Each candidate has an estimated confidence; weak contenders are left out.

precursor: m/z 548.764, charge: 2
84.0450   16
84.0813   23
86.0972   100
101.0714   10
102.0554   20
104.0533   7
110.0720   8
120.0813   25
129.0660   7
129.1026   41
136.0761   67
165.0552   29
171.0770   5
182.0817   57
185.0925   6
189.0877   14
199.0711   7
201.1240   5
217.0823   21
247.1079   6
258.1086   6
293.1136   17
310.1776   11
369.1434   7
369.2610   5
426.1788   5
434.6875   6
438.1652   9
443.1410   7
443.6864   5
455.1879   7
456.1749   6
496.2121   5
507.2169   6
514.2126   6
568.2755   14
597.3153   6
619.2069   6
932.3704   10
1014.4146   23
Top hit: QEQSIISEY (90%)
PTMs: none; Calculated monoisotopic mass: 1095.5084 Da; Bond coverage: 2 of 8; Source protein: RPA-interacting protein (RPAIN, Q86UA6); Position in protein: 104-112; Taxon: Homo sapiens
Annotated peaks: [(84.05, "imm. E-H2O"), (86.10, "imm. L/I"), (101.07, "a1"), (102.06, "imm. E"), (136.08, "imm. Y"), (182.08, "y1"), (189.09, "internal SE-CO"), (199.07, "internal SE-H2O"), (201.12, "internal SI"), (217.08, "internal SE"), (258.11, "b2"), (293.11, "y2-H2O"), (369.14, "b3-NH3"), (455.19, "b4-H2O"), (456.17, "b4-NH3"), (568.28, "b5-H2O")]

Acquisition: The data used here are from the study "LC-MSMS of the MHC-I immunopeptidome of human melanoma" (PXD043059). The sample material stems from Homo sapiens. Experimental condition: extract: MHC class I immunoprecipitated peptides. No protease was used to prepare these peptides. Spectra from orbitrap.